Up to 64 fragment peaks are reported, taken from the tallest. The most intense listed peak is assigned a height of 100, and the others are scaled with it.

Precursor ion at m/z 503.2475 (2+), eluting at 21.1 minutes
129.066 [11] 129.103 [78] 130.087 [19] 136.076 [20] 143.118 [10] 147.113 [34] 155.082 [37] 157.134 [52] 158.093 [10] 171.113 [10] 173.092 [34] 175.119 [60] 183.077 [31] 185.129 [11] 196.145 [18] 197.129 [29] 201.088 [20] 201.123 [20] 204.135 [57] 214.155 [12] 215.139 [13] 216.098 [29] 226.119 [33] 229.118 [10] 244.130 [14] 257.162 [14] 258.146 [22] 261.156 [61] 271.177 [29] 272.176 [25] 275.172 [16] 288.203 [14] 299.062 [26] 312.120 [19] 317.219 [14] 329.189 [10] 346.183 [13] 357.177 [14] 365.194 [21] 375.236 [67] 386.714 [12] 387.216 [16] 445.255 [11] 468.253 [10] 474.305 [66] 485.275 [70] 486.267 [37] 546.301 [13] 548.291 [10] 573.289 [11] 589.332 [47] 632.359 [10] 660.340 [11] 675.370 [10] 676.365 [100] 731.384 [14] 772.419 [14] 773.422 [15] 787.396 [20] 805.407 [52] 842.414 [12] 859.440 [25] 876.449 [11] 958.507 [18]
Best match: EAESDVSLR [0.99]
Chemical formula: C40H68N12O18
Matched intensity: 35%
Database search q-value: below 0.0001
Observed mass: 1004.480 Da
Order not fixed by the main ion series: none
Peaks accounted for:
- y1-17, 158.09
- a2, 173.09
- y1, 175.12
- b2-18, 183.08
- b2, 201.09
- y2-17, 271.18
- y2, 288.20
- b3-18, 312.12
- y3, 375.24
- y4, 474.31
- y5, 589.33
- y6, 676.37
- y7-18, 787.40
- y7, 805.41
- y8, 876.45

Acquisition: The sample under study is from Moorella thermoacetica ATCC 39073. Sample conditions: strain: ATCC 39073. The proteins were cleaved with trypsin. Setup: Orbitrap Fusion Lumos, HCD.